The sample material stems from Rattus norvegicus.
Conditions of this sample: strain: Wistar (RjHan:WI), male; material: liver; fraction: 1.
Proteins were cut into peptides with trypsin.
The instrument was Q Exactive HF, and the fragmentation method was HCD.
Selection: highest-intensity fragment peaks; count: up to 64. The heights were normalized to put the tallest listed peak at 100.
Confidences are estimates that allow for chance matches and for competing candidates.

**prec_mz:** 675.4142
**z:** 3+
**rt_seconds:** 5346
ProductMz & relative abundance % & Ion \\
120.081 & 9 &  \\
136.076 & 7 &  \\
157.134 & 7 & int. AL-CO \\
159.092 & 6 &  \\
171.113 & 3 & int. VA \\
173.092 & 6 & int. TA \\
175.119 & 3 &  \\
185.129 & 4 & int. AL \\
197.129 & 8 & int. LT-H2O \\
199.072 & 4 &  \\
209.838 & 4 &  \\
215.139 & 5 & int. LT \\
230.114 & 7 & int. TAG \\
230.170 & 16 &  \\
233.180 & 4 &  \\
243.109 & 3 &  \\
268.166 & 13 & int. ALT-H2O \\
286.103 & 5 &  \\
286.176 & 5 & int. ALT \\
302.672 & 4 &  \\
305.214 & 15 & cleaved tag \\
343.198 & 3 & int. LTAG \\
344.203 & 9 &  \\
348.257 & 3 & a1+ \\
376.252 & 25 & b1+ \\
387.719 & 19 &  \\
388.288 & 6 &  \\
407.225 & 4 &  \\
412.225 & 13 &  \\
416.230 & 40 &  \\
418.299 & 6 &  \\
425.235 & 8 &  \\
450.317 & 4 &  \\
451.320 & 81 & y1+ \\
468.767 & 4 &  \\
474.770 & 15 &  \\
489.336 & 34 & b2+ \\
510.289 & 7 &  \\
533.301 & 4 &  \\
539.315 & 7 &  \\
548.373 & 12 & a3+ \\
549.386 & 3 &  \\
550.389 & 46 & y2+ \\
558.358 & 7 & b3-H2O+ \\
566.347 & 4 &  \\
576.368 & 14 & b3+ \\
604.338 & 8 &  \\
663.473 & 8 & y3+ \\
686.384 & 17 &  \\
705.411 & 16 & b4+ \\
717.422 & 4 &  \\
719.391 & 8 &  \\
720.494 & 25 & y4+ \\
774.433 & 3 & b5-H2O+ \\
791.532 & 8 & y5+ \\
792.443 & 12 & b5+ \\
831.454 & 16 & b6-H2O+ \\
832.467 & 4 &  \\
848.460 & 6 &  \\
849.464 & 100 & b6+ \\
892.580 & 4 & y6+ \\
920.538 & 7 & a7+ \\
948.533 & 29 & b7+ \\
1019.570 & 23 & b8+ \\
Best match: [TMTpro]-AISESGVALTAGLVK[TMTpro] (99%)
Molecular formula: C78[13C]14H160N18[15N]4O27
Calculated monoisotopic mass: 2023.2174 Da
Explained intensity: 67%
Bond coverage: 14 of 14
Order not shown by the fragments: none